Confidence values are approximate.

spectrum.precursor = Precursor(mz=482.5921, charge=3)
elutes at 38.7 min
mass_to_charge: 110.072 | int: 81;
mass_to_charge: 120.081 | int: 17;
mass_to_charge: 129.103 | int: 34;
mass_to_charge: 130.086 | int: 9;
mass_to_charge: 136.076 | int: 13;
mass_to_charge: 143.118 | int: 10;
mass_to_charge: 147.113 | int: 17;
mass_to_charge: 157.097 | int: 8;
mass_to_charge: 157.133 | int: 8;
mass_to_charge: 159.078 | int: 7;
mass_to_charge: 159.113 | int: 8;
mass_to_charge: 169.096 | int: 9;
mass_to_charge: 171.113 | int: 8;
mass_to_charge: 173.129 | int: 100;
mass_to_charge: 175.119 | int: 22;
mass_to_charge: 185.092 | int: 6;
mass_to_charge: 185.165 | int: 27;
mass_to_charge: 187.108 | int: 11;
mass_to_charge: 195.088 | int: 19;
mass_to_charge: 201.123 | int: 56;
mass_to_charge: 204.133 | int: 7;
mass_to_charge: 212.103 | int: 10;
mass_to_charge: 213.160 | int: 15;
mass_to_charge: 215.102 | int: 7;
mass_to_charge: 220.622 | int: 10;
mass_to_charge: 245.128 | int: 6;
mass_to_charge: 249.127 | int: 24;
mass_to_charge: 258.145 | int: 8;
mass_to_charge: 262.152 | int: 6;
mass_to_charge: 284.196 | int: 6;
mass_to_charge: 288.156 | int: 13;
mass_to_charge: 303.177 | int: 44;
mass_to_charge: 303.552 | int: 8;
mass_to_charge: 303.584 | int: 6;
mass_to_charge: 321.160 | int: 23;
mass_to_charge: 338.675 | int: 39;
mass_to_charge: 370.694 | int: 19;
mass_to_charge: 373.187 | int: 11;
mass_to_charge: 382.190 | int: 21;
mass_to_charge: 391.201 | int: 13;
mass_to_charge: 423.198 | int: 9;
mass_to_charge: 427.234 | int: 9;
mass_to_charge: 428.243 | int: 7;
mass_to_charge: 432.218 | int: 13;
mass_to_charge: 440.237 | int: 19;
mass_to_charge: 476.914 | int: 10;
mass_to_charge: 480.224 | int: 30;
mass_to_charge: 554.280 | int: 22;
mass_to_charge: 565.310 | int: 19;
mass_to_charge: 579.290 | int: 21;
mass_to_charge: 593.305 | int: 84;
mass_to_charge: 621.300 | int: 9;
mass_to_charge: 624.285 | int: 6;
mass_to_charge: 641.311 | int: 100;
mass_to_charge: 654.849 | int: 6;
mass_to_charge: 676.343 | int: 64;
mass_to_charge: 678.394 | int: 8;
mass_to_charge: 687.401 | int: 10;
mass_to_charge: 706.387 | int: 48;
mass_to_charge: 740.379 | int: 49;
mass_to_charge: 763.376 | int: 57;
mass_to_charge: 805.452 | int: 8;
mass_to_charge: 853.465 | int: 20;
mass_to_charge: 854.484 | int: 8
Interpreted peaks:
110.07 → imm. H
143.12 → GL-CO internal
159.11 → VS-CO internal
169.10 → VS-H2O internal
171.11 → GL internal
175.12 → y1
185.17 → LV-CO internal
187.11 → VS internal
195.09 → b2
212.10 → b4++
213.16 → LV internal
220.62 → y4++
284.20 → GIL internal
303.18 → y3
321.16 → y6++
370.69 → y7++
423.20 → b4
427.23 → y8++
440.24 → y4
476.91 → prec-NH3+++
480.22 → b5
554.28 → y5
565.31 → a6
593.31 → b6
624.29 → y6-NH3
641.31 → y6
654.85 → y13++
678.39 → a7
706.39 → b7
740.38 → y7
805.45 → b8
853.47 → y8
What it could be:
  HGLDGILVSNHGAR (99%)
Modifications: none
Molecular formula: C61H100N22O19
Theoretical neutral mass: 1444.7535 Da
Explained intensity: 55%
Cleavages seen: 11 of 13
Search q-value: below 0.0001
From protein: (S)-2-hydroxy-acid oxidase (HAO1, E1BC79)
Taxon: Bos taurus
Observed mass: 1444.754 Da
Residues the ladder does not order: L3-D4, G12-A13

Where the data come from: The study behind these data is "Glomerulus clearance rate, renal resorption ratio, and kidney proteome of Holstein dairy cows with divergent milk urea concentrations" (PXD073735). Species: Bos taurus. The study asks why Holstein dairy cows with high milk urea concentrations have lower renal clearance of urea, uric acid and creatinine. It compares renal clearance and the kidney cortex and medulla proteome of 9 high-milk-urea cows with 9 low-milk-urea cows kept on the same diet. The sample: strain: German Holstein; material: kidney cortex and medulla; medium: total mixed ration, 15% crude protein. The peptides result from digestion with trypsin. The experiment used Q Exactive HF as its mass spectrometer.